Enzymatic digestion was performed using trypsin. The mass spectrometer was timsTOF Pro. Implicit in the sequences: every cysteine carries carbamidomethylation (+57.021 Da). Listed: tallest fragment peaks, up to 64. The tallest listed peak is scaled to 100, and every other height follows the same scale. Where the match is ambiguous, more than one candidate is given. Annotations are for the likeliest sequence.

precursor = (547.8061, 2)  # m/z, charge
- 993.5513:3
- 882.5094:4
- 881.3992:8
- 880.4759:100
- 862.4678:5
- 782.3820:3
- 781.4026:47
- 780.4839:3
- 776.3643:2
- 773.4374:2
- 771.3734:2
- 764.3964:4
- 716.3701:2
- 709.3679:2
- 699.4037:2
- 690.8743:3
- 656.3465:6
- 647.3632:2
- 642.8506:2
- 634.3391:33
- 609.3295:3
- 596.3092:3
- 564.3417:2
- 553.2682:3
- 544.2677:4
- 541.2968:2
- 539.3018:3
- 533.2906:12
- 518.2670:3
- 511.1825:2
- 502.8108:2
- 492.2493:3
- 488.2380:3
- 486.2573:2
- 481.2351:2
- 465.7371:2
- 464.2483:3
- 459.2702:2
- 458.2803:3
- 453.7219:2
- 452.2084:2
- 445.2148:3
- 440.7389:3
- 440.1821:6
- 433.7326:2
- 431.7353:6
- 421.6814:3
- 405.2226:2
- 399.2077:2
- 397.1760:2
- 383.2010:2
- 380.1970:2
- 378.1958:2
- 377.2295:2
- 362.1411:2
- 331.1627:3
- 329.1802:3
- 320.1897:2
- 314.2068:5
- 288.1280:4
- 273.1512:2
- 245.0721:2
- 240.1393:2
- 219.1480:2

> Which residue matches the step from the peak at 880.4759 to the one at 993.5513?
The difference is 113.0754, which corresponds to leucine or isoleucine (L/I), residue mass 113.0841.

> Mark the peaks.
533.2906 is y5; 634.3391 is y6; 781.4026 is y7; 880.4759 is y8; 440.7389 is y8++; 993.5513 is y9; 314.2068 is b3; 862.4678 is y8-H2O; 431.7353 is y8-H2O++; 539.3018 is p-NH3++

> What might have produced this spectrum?
TIVFTGSLEK (99%)

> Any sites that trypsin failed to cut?
Zero missed sites.